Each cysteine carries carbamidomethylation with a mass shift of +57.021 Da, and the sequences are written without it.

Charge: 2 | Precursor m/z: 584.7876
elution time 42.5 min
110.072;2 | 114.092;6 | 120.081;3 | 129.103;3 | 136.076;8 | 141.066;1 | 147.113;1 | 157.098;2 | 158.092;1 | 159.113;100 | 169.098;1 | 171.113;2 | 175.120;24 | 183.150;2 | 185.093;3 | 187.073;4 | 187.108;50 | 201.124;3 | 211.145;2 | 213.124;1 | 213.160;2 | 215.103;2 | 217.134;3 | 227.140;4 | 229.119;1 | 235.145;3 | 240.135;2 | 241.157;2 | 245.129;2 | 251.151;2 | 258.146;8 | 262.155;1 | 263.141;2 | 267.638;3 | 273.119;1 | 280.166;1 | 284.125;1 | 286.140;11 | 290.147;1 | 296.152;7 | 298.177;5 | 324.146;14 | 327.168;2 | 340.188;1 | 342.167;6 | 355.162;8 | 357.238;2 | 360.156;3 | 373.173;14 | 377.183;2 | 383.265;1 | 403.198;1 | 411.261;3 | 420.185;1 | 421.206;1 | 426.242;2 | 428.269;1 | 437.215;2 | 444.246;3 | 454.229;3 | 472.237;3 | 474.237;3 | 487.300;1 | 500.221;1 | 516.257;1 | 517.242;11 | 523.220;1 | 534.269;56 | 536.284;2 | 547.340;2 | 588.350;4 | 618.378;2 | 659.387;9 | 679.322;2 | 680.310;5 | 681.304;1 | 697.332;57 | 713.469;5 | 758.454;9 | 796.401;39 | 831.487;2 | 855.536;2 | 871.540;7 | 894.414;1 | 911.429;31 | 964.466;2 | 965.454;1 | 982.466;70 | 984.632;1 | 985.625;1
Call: SVADVYPFDR
Estimated probability: 99%
Alternative assignments: none
Elemental formula: C53H77N13O17; Theoretical neutral mass: 1167.5560 Da; Backbone bonds with an ion: 8 of 9; Source protein: Vascular cell adhesion protein 1 (VCAM1, P19320); Position in protein: 138-147; Order not shown by the fragments: S1-V2
Peak labels:
imm F: 120.08
imm Y: 136.08
y1-17: 158.09
a2: 159.11
b2-18: 169.10
internal VA: 171.11
y1: 175.12
internal AD: 187.07
b2: 187.11
internal DV: 215.10
internal PF-28: 217.13
internal VY-28: 235.15
b3-18: 240.14
internal PF: 245.13
b3: 258.15
internal VY: 263.14
y2-17: 273.12
internal VAD: 286.14
y2: 290.15
b4-18: 355.16
internal PFD: 360.16
b4: 373.17
y3-17: 420.19
y3: 437.22
a5: 444.25
b5-18: 454.23
b5: 472.24
y4-18: 516.26
y4-17: 517.24
internal YPFD: 523.22
y4: 534.27
y5-18: 679.32
y5-17: 680.31
y5: 697.33
y6: 796.40
y7: 911.43
y8: 982.47

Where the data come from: The sample analysed here came from Homo sapiens. Peptide fragmentation: HCD.